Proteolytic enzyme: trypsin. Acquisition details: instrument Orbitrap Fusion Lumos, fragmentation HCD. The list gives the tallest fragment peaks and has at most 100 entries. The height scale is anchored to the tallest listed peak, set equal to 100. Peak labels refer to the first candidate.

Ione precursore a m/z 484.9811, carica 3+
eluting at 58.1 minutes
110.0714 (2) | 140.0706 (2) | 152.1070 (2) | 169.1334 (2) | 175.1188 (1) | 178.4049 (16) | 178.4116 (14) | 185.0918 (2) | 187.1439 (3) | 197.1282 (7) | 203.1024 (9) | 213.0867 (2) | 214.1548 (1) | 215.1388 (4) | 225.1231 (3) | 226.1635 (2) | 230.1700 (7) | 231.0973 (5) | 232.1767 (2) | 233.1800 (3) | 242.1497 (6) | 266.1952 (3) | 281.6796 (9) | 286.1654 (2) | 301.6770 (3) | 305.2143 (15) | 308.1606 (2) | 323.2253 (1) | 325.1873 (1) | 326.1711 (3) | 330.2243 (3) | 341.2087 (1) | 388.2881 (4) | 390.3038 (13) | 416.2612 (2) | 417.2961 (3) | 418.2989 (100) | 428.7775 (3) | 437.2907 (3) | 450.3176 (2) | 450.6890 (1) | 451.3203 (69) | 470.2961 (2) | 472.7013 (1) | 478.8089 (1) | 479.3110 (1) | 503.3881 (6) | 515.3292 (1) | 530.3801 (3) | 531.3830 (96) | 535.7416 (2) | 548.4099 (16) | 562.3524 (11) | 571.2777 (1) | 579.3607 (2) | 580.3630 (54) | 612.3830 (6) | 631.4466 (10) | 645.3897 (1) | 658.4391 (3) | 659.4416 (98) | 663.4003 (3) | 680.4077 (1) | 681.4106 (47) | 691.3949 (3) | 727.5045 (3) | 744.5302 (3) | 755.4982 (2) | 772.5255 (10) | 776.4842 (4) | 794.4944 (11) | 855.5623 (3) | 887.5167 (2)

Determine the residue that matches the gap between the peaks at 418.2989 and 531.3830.
Here the gap is 113.0841, a match for leucine or isoleucine (L/I) with its residue mass of 113.0841.

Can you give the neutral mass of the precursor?
Take the m/z, subtract 1.00728, multiply what remains by 3, and you get 1451.921 Da.

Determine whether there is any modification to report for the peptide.
Reportable modification: yes; a TMTpro tag on the N-terminus and a TMTpro tag on K7.

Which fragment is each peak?
y1 (451.3203); y1(2+) (226.1635); y2 (580.3630); y3 (681.4106); y3(2+) (341.2087); y4 (794.4944); b1 (418.2989); b2 (531.3830); b3 (659.4416); b4 (772.5255); y2-18 (562.3524); y2-18(2+) (281.6796); y3-18 (663.4003); y4-18 (776.4842); b4-17 (755.4982); b5-18 (855.5623); a1 (390.3038); a2 (503.3881); a3 (631.4466); a4 (744.5302); internal LT-28 (187.1439); internal LT-18 (197.1282); internal TE-28 (203.1024); internal TE-18 (213.0867); internal LQ-28 (214.1548); internal LT (215.1388); internal TE (231.0973); internal LQ (242.1497); tag ion (305.2143)

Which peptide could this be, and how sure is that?
(+304.21)-LLQLTEK(+304.21)
ID confidence: 0.95
Other possibilities: (+304.21)-LIQITEK(+304.21) (prob. 0.05)

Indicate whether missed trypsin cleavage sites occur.
Missed sites: 0.

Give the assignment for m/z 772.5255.
The m/z 772.5255 peak is b4, meaning the first 4 residues (LLQL), charge 1+.

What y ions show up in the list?
y1, y2, y3 and y4.